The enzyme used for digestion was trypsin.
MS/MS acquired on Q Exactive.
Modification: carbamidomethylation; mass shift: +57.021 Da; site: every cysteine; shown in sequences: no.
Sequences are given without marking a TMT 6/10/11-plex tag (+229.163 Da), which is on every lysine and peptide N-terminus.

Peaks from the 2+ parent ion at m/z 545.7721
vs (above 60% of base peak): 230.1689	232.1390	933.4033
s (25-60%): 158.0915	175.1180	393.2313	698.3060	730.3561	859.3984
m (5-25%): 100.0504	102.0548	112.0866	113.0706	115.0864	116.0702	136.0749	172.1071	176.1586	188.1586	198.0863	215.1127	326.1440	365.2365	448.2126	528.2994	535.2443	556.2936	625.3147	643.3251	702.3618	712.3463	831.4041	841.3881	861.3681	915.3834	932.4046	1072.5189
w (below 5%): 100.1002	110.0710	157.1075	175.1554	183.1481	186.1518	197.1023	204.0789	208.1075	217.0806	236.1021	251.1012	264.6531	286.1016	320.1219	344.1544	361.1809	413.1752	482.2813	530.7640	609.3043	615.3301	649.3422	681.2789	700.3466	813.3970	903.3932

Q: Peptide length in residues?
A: The peptide is 7 residues long.

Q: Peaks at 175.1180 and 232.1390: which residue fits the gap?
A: Gap: 57.0210 | Match: glycine (G) | Residue mass: 57.0215

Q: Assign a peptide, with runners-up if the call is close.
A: YYSSEGR
Confidence: very high, 99%
Lower-ranked matches: none

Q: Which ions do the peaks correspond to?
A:
m/z 102.0548: imm E
m/z 112.0866: imm R-NH3
m/z 136.0749: imm Y
m/z 157.1075: y1-H2O
m/z 158.0915: y1-NH3
m/z 175.1180: y1
m/z 215.1127: y2-NH3
m/z 217.0806: internal SE
m/z 230.1689: cleaved tag
m/z 232.1390: y2
m/z 251.1012: internal YS
m/z 344.1544: y3-NH3
m/z 361.1809: y3
m/z 365.2365: a1
m/z 393.2313: b1
m/z 448.2126: y4
m/z 528.2994: a2
m/z 535.2443: y5
m/z 556.2936: b2
m/z 615.3301: a3
m/z 625.3147: b3-H2O
m/z 643.3251: b3
m/z 681.2789: y6-NH3
m/z 698.3060: y6
m/z 702.3618: a4
m/z 712.3463: b4-H2O
m/z 730.3561: b4
m/z 831.4041: a5
m/z 841.3881: b5-H2O
m/z 859.3984: b5

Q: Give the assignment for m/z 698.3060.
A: m/z 698.3060 is labelled y6, which refers to the last 6 residues (YSSEGR), charge 1+.

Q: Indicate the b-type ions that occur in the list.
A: b1, b2, b3, b4 and b5.